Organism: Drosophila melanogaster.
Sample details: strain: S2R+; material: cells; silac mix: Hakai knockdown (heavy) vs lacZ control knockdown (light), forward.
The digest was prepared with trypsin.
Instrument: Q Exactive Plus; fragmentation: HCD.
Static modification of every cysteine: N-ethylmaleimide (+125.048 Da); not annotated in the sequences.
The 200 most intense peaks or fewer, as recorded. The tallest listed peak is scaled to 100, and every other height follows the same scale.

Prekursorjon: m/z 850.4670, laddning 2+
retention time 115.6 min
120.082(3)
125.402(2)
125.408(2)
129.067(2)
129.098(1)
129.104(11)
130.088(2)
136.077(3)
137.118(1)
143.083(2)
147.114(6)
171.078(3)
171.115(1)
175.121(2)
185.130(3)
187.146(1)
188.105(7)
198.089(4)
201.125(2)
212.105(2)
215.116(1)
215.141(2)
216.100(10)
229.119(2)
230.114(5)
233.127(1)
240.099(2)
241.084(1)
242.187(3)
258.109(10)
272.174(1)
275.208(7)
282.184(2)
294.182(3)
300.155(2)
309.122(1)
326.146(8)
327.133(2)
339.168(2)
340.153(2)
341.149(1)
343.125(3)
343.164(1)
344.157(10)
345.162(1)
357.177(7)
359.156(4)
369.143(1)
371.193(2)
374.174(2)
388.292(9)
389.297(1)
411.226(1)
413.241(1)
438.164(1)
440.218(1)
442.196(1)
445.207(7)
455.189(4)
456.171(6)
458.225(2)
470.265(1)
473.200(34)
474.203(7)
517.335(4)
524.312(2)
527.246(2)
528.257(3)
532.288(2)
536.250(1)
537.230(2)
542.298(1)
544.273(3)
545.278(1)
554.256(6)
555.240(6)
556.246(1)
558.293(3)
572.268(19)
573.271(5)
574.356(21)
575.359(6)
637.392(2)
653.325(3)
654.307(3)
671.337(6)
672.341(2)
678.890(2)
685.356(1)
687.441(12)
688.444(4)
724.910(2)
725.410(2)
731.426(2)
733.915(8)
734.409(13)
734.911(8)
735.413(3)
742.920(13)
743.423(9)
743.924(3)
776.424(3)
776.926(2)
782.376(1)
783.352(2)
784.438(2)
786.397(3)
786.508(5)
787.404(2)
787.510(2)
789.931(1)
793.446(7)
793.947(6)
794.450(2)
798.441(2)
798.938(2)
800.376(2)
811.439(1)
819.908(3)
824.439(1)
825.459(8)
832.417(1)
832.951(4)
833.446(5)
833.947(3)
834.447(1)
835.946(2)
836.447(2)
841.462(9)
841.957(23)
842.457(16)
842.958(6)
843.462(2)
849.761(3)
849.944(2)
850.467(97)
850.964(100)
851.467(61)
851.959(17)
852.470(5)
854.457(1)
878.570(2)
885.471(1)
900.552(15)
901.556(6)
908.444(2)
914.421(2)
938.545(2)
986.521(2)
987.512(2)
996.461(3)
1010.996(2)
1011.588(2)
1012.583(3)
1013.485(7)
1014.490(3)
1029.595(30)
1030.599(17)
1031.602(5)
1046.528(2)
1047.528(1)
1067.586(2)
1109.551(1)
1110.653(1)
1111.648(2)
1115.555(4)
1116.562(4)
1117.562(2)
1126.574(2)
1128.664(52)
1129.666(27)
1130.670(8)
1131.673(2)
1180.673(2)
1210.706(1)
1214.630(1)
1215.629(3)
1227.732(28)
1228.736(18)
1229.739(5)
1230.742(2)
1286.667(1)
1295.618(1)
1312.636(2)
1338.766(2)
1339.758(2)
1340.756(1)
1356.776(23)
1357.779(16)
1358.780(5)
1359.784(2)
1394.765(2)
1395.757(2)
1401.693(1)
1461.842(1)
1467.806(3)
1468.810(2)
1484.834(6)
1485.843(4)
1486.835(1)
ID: NTQEVVENVIGELKK
Confidence in the match: secure
PTMs: none
Calculated monoisotopic mass: 1698.9152 Da
Precursor mass error: +2.5 ppm
Protein match: AT21416p (Past1, Q8T8W3)
Organism: Drosophila melanogaster
Precursor neutral mass: 1698.919 Da
Order not fixed by the main ion series: none
Peak identities: 147.114 (y1 +K) | 275.208 (y2 +K) | 388.292 (y3 +L) | 517.335 (y4 +E) | 574.356 (y5 +G) | 687.441 (y6 +I) | 786.508 (y7 +V) | 900.552 (y8 +N) | 1029.595 (y9 +E) | 1128.664 (y10 +V) | 1227.732 (y11 +V) | 1356.776 (y12 +E) | 678.890 (y12^2) | 1484.834 (y13 +Q) | 742.920 (y13^2) | 793.446 (y14^2 +T) | 216.100 (b2 +NT) | 344.157 (b3 +Q) | 473.200 (b4 +E) | 572.268 (b5 +V) | 671.337 (b6 +V) | 800.376 (b7 +E) | 914.421 (b8 +N) | 1013.485 (b9 +V) | 1126.574 (b10 +I) | 1312.636 (b12 +GE) | 129.104 (y1-H2O) | 130.088 (y1-NH3) | 1011.588 (y9-H2O) | 1110.653 (y10-H2O) | 1210.706 (y11-NH3) | 1338.766 (y12-H2O) | 1339.758 (y12-NH3) | 1467.806 (y13-NH3) | 733.915 (y13-H2O^2) | 734.409 (y13-NH3^2) | 784.438 (y14-H2O^2) | 198.089 (b2-H2O) | 326.146 (b3-H2O) | 327.133 (b3-NH3) | 455.189 (b4-H2O) | 456.171 (b4-NH3) | 554.256 (b5-H2O) | 555.240 (b5-NH3) | 653.325 (b6-H2O) | 654.307 (b6-NH3) | 782.376 (b7-H2O) | 783.352 (b7-NH3) | 996.461 (b9-NH3) | 1109.551 (b10-NH3) | 1295.618 (b12-NH3) | 188.105 (a2) | 445.207 (a4) | 544.273 (a5) | 841.462 (precursor-H2O^2) | 841.957 (precursor-NH3^2) | 850.467 (precursor^2) | 171.115 (internal-IG) | 201.125 (internal-EV-CO) | 212.105 (internal-TQ-H2O) | 229.119 (internal-EV) | 230.114 (internal-TQ) | 240.099 (internal-QE-H2O) | 242.187 (internal-LK) | 258.109 (internal-QE) | 300.155 (internal-IGE) | 339.168 (internal-QEV-H2O) | 343.164 (internal-VEN) | 357.177 (internal-QEV) | 359.156 (internal-TQE) | 413.241 (internal-IGEL) | 458.225 (internal-TQEV) | 345.162 (b3+i) | 389.297 (y3+i) | 474.203 (b4+i) | 545.278 (a5+i) | 556.246 (b5-NH3+i) | 573.271 (b5+i) | 575.359 (y5+i) | 672.341 (b6+i) | 688.444 (y6+i) | 734.911 (y13-NH3^2+i) | 735.413 (y13-NH3^2+2i) | 743.423 (y13^2+i) | 743.924 (y13^2+2i) | 787.510 (y7+i) | 793.947 (y14^2+i) | 794.450 (y14^2+2i) | 842.457 (precursor-NH3^2+i) | 842.958 (precursor-NH3^2+2i) | 843.462 (precursor-NH3^2+3i) | 850.964 (precursor^2+i) | 851.467 (precursor^2+2i) | 901.556 (y8+i) | 1012.583 (y9-H2O+i) | 1014.490 (b9+i) | 1030.599 (y9+i) | 1031.602 (y9+2i) | 1129.666 (y10+i) | 1130.670 (y10+2i) | 1131.673 (y10+3i) | 1228.736 (y11+i) | 1229.739 (y11+2i) | 1230.742 (y11+3i) | 1340.756 (y12-NH3+i) | 1357.779 (y12+i) | 1358.780 (y12+2i) | 1359.784 (y12+3i) | 1468.810 (y13-NH3+i) | 1485.843 (y13+i) | 1486.835 (y13+2i)